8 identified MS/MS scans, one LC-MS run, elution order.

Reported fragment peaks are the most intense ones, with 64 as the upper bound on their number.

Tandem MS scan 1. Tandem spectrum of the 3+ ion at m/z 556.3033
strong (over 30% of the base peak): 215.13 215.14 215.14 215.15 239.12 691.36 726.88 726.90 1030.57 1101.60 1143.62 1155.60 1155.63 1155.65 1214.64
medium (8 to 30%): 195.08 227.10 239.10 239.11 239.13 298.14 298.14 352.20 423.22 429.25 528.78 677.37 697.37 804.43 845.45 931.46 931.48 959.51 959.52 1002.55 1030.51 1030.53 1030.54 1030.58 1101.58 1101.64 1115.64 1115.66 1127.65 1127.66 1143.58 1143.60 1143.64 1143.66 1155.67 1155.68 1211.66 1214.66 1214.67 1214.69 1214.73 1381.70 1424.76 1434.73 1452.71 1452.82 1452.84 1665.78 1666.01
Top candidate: THLAVSFGRSVPEAPV
Chance of being right: 0.90
Formula: C75H119N21O22
Theoretical neutral mass: 1665.8839 Da
From protein: Immunoglobulin superfamily member 8 (IGSF8, Q969P0)
Measured neutral mass: 1665.888 Da
Fragment ions:
| m/z | ion |
|---|---|
| 215.14 | y2 |
| 726.88 | b14++ |
| 239.12 | b2 |
| 1155.63 | b11 |
| 691.36 | b13++ |
| 352.20 | b3 |
| 1434.73 | b14-H2O |
| 298.14 | internal PEA |
| 528.78 | b10++ |

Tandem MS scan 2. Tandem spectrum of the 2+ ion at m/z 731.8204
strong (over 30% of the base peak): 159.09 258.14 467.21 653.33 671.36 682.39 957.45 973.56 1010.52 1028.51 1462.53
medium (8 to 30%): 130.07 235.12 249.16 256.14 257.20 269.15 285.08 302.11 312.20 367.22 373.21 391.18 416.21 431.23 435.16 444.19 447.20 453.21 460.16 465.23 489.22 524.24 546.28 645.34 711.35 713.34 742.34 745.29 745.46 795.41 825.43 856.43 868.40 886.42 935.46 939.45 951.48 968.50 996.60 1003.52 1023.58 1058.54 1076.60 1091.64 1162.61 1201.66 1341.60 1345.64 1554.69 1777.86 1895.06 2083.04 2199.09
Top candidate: SDLHAFAGSAAWDD
Chance of being right: 0.90
Formula: C64H87N17O23
Theoretical neutral mass: 1461.6161 Da
From protein: Protein tyrosine phosphatase receptor type C-associated protein (PTPRCAP, Q14761)
Measured neutral mass: 1461.626 Da
Fragment ions:
| m/z | ion |
|---|---|
| 1028.51 | b11 |
| 957.45 | b10 |
| 435.16 | y3 |
| 886.42 | b9 |
| 868.40 | b9-H2O |
| 742.34 | b7 |
| 453.21 | b4 |
| 524.24 | b5 |
| 391.18 | b8-H2O++ |
| 939.45 | b10-H2O |

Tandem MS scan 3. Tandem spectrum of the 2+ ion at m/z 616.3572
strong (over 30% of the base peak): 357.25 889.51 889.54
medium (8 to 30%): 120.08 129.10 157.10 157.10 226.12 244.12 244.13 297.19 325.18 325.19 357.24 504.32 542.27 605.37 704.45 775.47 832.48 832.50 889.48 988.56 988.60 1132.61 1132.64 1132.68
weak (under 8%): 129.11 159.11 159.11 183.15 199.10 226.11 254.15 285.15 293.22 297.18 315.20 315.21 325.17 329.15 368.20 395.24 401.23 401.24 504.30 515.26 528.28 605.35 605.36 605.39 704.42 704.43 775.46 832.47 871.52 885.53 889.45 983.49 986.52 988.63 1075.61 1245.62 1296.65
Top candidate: VGSVGGAVTFPLK
Chance of being right: 0.99
Formula: C57H94N14O16
Theoretical neutral mass: 1230.6972 Da
From protein: SLAM family member 7 (SLAMF7, Q9NQ25)
Measured neutral mass: 1230.700 Da
Fragment ions:
| m/z | ion |
|---|---|
| 889.51 | y9 |
| 357.25 | y3 |
| 832.50 | y8 |
| 226.12 | b3-H2O |
| 244.12 | b3 |
| 1132.64 | y12 |
| 129.10 | a2 |
| 504.32 | y4 |
| 605.37 | y5 |
| 775.47 | y7 |
| 988.60 | y10 |
| 157.10 | b2 |
| 325.18 | b4-H2O |
| 528.28 | b7 |
| 704.43 | y6 |
| 1075.61 | y11 |
| 871.52 | y9-H2O |

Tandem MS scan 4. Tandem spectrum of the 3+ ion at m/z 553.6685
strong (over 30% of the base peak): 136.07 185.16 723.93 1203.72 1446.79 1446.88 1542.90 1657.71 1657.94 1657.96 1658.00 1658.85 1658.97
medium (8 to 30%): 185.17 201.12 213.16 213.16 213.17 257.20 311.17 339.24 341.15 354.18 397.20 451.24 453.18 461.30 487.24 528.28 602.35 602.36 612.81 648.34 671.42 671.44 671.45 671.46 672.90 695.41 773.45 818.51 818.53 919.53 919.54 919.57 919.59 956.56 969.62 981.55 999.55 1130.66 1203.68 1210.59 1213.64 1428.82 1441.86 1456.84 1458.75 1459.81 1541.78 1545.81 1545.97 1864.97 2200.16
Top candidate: LVGSVGGAVTFPLKSKV
Chance of being right: 0.99
Formula: C77H131N19O21
Theoretical neutral mass: 1657.9767 Da
From protein: SLAM family member 7 (SLAMF7, Q9NQ25)
Measured neutral mass: 1657.984 Da
Fragment ions:
| m/z | ion |
|---|---|
| 723.93 | y15++ |
| 1203.72 | y12 |
| 185.16 | a2 |
| 671.44 | y6 |
| 919.57 | y8 |
| 213.16 | b2 |
| 818.51 | y7 |
| 1428.82 | y15-H2O |
| 773.45 | y16++ |
| 695.41 | y14++ |
| 602.36 | y12++ |
| 461.30 | y4 |

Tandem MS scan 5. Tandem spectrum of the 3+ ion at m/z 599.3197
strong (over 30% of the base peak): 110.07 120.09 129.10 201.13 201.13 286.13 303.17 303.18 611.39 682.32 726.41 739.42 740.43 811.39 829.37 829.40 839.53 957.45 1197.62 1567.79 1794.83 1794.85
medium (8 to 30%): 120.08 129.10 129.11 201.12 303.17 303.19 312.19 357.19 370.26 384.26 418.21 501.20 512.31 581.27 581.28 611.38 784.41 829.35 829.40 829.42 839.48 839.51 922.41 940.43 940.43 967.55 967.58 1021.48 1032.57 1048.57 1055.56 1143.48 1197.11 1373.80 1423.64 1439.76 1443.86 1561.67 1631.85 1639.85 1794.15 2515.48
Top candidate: DIGAKIAAVQFTYDQR
Chance of being right: 0.99
Formula: C80H126N22O25
Theoretical neutral mass: 1794.9264 Da
From protein: Cochlin (COCH, O43405)
Measured neutral mass: 1794.937 Da
Fragment ions:
| m/z | ion |
|---|---|
| 829.40 | y6 |
| 303.17 | y2 |
| 682.32 | y5 |
| 740.43 | b8 |
| 957.45 | y7 |
| 811.39 | y6-H2O |
| 201.13 | a2 |
| 1439.76 | y12 |
| 581.27 | y4 |
| 120.08 | imm(F) |
| 418.21 | y3 |
| 839.51 | b9 |
| 384.26 | internal AKIA |
| 967.55 | b10 |
| 940.43 | y7-NH3 |
| 784.41 | y14++ |

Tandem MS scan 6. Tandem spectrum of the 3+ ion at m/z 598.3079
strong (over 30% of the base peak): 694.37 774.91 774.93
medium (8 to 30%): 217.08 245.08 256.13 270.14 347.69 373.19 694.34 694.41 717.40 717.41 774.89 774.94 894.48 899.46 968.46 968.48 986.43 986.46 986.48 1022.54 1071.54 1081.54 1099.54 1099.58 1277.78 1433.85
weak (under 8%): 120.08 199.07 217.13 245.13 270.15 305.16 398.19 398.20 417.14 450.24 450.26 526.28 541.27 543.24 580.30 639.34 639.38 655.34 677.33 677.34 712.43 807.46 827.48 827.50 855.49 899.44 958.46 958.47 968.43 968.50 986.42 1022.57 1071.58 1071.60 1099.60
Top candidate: DEDGVVRGASIPFQFR
Chance of being right: 0.90
Formula: C79H121N23O25
Theoretical neutral mass: 1791.8904 Da
From protein: Calcium-binding and coiled-coil domain-containing protein 2 (CALCOCO2, Q13137)
Measured neutral mass: 1791.902 Da
Fragment ions:
| m/z | ion |
|---|---|
| 694.37 | y5 |
| 774.91 | y14++ |
| 986.46 | b10 |
| 968.46 | b10-H2O |
| 1099.54 | b11 |
| 217.08 | a2 |
| 717.41 | y13++ |
| 347.69 | y5++ |
| 245.08 | b2 |
| 1071.54 | a11 |
| 373.19 | internal PFQ |
| 1081.54 | b11-H2O |
| 1022.54 | y9 |
| 894.48 | y7 |
| 450.24 | y3 |
| 958.46 | a10 |
| 305.16 | y2-NH3 |
| 807.46 | y6 |
| 120.08 | imm(F) |
| 677.34 | y5-NH3 |
| 541.27 | b11-H2O++ |

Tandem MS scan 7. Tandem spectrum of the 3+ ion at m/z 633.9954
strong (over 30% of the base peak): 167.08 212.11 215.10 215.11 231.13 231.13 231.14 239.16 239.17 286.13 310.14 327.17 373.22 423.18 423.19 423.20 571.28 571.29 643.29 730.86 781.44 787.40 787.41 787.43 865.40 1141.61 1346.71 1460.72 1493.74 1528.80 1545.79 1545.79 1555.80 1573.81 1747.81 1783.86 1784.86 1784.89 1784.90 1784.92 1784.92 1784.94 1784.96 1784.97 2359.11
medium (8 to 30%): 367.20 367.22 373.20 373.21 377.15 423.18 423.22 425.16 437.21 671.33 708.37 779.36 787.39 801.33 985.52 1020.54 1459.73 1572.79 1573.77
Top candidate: DVAFVKHSTVFDNLPNP
Chance of being right: 0.90
Formula: C87H130N22O26
Theoretical neutral mass: 1898.9527 Da
From protein: Serotransferrin (TF, Q29443)
Measured neutral mass: 1898.964 Da
Fragment ions:
| m/z | ion |
|---|---|
| 1573.81 | b14 |
| 310.14 | y3-NH3 |
| 1555.80 | b14-H2O |
| 787.41 | b14++ |
| 730.86 | b13++ |
| 1460.72 | b13 |
| 327.17 | y3 |
| 1784.90 | b16 |
| 1784.94 | y16 |
| 985.52 | b9 |
| 423.22 | y4-NH3 |

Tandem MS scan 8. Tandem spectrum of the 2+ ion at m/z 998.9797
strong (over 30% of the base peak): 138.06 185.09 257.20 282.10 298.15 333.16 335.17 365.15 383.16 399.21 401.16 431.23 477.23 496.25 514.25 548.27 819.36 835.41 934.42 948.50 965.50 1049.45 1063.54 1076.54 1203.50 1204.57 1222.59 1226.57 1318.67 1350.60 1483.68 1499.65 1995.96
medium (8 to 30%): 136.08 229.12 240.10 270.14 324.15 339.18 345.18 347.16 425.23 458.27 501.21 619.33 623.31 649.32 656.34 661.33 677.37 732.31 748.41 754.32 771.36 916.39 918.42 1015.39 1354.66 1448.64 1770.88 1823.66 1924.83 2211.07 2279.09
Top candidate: DPSTLEQYDLSSLAKSEGG
Chance of being right: 0.99
Formula: C84H133N21O35
Theoretical neutral mass: 1995.9273 Da
From protein: Cation-independent mannose-6-phosphate receptor (IGF2R, P11717)
Measured neutral mass: 1995.945 Da
Fragment ions:
| m/z | ion |
|---|---|
| 383.16 | b4-H2O |
| 1483.68 | y14 |
| 548.27 | y6 |
| 514.25 | b5 |
| 1226.57 | y12 |
| 477.23 | y5 |
| 948.50 | y10 |
| 1063.54 | y11 |
| 934.42 | b8 |
| 401.16 | b4 |
| 282.10 | b3-H2O |
| 1049.45 | b9 |
| 496.25 | b5-H2O |
| 835.41 | y9 |
| 185.09 | a2 |
| 1354.66 | y13 |
| 771.36 | b7 |
| 916.39 | b8-H2O |
| 345.18 | internal KSE |
| 754.32 | b7-NH3 |
| 136.08 | imm(Y) |

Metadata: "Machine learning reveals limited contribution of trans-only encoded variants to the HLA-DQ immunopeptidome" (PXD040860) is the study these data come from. The sample originates from Homo sapiens. Sample conditions: run type: fraction series; strain: IHW09043; material: HLA-homozygous B lymphoblastoid cells; medium: RPMI with 15% fetal bovine serum and sodium pyruvate; extract: HLA-DQ-bound peptides (SPVL3 antibody affinity eluate); fraction: RP-HPLC fraction 22. There was no protease digestion in this experiment. Analysis was carried out on TripleTOF 5600.